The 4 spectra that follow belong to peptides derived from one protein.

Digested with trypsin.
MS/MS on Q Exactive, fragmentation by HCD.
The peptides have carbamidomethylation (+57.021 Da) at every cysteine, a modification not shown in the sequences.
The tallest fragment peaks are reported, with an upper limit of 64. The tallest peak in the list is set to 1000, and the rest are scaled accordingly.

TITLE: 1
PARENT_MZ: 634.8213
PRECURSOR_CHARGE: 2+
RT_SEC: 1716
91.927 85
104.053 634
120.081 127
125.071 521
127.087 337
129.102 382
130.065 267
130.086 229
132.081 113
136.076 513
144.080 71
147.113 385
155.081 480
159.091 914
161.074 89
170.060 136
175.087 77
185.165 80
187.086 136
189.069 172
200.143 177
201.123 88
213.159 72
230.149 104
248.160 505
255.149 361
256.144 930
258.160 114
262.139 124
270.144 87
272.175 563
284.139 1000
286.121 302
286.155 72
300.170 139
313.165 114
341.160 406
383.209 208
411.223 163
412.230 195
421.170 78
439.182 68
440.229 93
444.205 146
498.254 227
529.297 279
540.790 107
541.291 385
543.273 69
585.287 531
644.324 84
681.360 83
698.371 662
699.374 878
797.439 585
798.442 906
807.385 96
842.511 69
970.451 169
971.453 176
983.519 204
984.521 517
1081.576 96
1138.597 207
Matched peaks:
mz,ion
147.113,y1 +K
248.160,y2 +T
411.223,y3 +Y
498.254,y4 +S
585.287,y5 +S
698.371,y6 +I
797.439,y7 +V
983.519,y8 +W
540.790,y9^2 +P
189.069,b2 +MG
286.121,b3 +P
129.102,y1-H2O
130.086,y1-NH3
230.149,y2-H2O
284.139,y5-H2O^2
161.074,a2
127.087,int GP-CO
155.081,int GP
185.165,int VI-CO
201.123,int IS
213.159,int VI
258.160,int WV-CO
286.155,int WV
341.160,int GPW
383.209,int PWV
439.182,int SSYT
440.229,int GPWV
104.053,Imm-M
136.076,Imm-Y
159.091,Imm-W
Sequence: MGPWVISSYTK
Assignment confidence: high

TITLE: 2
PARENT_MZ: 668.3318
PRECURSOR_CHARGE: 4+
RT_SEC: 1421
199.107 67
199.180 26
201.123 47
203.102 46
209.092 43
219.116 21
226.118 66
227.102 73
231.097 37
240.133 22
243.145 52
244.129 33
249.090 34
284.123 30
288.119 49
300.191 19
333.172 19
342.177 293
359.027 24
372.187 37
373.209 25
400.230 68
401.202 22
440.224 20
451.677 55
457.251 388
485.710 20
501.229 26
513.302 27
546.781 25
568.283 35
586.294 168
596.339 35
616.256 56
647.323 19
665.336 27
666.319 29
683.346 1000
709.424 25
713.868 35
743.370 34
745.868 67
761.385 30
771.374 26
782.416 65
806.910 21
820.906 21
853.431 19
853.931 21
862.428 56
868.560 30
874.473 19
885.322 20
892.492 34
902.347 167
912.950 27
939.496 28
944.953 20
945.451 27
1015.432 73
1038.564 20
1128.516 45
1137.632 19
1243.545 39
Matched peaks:
mz,ion
400.230,y4
457.251,y5 +G
586.294,y6 +E
683.346,y7 +P
342.177,y7^2
782.416,y8 +V
243.145,b2 +NK
372.187,b3 +E
501.229,b4 +E
616.256,b5 +N[Deamidated]
902.347,b8 +GND
451.677,b8^2
1015.432,b9 +L
1128.516,b10 +I
1243.545,b11 +D
771.374,b14^2 +KIG
820.906,b15^2 +V
944.953,b17^2 +TM[Oxidation]
440.224,y5-NH3
568.283,y6-H2O
665.336,y7-H2O
666.319,y7-NH3
333.172,y7-H2O^2
226.118,b2-NH3
885.322,b8-NH3
862.428,b16-H2O^2
199.107,int PE-CO
201.123,int VT
209.092,int PE-H2O
227.102,int PE
244.129,int DK
249.090,int TM[Oxidation]
284.123,int PEG
945.451,b17^2 isotope
Sequence: NKEEN[Deamidated]GNDLIDKIGVTM[Oxidation]VPEGPAGR
Assignment confidence: high

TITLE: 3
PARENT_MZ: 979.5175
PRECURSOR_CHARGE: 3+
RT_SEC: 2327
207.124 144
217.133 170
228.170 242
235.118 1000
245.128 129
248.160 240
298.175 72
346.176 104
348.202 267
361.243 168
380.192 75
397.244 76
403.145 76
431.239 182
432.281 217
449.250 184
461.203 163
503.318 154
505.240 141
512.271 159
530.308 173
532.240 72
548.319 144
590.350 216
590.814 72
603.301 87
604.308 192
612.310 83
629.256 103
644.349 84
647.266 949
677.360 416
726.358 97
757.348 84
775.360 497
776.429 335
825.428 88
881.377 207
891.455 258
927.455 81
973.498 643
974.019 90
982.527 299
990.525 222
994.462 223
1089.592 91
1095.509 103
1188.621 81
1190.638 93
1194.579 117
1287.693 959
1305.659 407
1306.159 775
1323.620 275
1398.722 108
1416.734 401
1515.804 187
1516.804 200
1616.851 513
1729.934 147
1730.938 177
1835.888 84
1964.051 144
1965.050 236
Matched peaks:
mz,ion
248.160,y2 +TK
361.243,y3 +L
432.281,y4 +A
503.318,y5 +A
590.350,y6 +S
776.429,y7 +W
891.455,y8 +D
990.525,y9 +V
1089.592,y10 +V
1190.638,y11 +T
1287.693,y12 +P
644.349,y12^2
1416.734,y13 +E
1515.804,y14 +V
1616.851,y15 +T
1729.934,y16 +I
1964.051,y18 +PH
982.527,y18^2
1305.659,y24^2
973.498,b9
604.308,b11^2 +PH
825.428,b15^2
974.019,b18^2 +PTV
1398.722,y13-H2O
207.124,int PH-CO
217.133,int PF-CO
228.170,int VK
235.118,int PH
245.128,int PF
298.175,int PTV
346.176,int PFT
348.202,int PHI
397.244,int PTVV
403.145,int TDAN[Deamidated]
449.250,int PHIT
461.203,int PFTD
512.271,int PTVVD
532.240,int PFTDA
548.319,int PHITV
647.266,int PFTDAN[Deamidated]
677.360,int PHITVE
1306.159,y24^2 isotope
1516.804,y14 isotope
1730.938,y16 isotope
1965.050,y18 isotope
Sequence: VVKPFTDAN[Deamidated]PHITVEPTVVDWSAALTK
Assignment confidence: fairly high

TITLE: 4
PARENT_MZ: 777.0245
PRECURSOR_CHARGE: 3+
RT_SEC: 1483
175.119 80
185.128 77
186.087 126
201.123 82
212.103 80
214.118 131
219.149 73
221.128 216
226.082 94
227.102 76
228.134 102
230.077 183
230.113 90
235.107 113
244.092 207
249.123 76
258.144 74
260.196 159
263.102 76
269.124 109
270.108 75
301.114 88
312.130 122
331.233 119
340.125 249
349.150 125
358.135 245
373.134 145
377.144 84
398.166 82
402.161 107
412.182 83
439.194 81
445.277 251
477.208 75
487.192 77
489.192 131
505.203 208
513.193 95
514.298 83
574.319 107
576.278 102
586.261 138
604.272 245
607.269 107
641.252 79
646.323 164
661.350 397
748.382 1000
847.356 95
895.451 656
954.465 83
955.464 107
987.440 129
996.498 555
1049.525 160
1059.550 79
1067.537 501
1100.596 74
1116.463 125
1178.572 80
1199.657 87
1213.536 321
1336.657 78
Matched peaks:
mz,ion
260.196,y2 +LK
331.233,y3 +A
445.277,y4 +N
574.319,y5 +E
661.350,y6 +S
748.382,y7 +S
895.451,y8 +F
996.498,y9 +T
1067.537,y10 +A
186.087,b3 +GAG
358.135,b5 +GD
505.203,b6 +F
604.272,b7 +V
847.356,b9 +NE
1049.525,y10-H2O
1178.572,y11-NH3
340.125,b5-H2O
487.192,b6-H2O
586.261,b7-H2O
1116.463,b12-H2O
477.208,a6
576.278,a7
185.128,int AL
212.103,int TQ-H2O
214.118,int VN
221.128,int TF-CO
226.082,int NE-H2O
230.077,int GGD
230.113,int TQ
235.107,int FS
244.092,int NE
249.123,int TF
263.102,int DF
301.114,int AGGD
373.134,int NEE
377.144,int GGDF
402.161,int SENA
Sequence: GAGGDFVNEEGTQATFSSENALK
Assignment confidence: high

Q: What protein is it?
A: Extracellular solute-binding protein family 1 (Cthe_1020, A3DE73, Acetivibrio thermocellus).

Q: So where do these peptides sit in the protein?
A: VVKPFTDANPHITVEPTVVDWSAALTK (70-96), GAGGDFVNEEGTQATFSSENALK (231-253), MGPWVISSYTK (293-303), NKEENGNDLIDKIGVTMVPEGPAGR (304-328).

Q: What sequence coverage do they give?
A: Coverage by residue: 86 of 459 (19%).